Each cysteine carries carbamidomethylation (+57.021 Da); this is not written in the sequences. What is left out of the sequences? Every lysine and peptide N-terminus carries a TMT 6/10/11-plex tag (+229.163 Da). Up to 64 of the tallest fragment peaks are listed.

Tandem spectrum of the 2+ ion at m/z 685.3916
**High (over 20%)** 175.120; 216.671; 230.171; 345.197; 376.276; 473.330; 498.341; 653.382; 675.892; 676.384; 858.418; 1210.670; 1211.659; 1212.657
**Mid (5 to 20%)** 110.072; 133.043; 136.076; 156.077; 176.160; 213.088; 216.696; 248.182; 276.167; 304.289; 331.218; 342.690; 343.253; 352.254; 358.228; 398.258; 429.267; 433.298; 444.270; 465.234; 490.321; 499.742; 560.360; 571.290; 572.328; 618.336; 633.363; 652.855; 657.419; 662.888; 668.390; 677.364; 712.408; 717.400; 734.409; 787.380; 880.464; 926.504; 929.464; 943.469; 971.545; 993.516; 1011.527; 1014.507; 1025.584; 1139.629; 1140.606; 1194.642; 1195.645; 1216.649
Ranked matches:
1. DVSSVYNK - 0.99
PTMs: only the fixed ones
Chemical formula: C55[13C]8H102N12[15N]2O19
Mass error: +2.3 ppm
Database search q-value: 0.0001
Source protein: Endothelin-converting enzyme-like 1 (Ecel1, Q9JHL3)
Location: 334-341
Species: Rattus norvegicus
Observed mass: 1368.769 Da
Order not fixed by the main ion series: none
Annotation: imm(Y) at 136.076, cleaved tag at 230.171, b1 at 345.197, y1 at 376.276, b2 at 444.270, y2 at 490.321, b4 at 618.336, y3 at 653.382, parent-H2O++ at 676.384, b5 at 717.400, b6 at 880.464, y6 at 926.504, y7 at 1025.584

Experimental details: The specimen is from Rattus norvegicus. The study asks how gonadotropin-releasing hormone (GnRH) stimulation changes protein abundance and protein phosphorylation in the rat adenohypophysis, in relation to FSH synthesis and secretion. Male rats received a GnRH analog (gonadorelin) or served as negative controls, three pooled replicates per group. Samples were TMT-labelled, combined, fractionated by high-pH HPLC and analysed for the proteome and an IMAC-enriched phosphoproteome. Experimental condition: material: adenohypophysis; multiplexed conditions: negative control and GnRH (gonadorelin) treated. The protein sample was treated with trypsin for digestion. Instrument used: Q Exactive HF. Fragmentation used: HCD.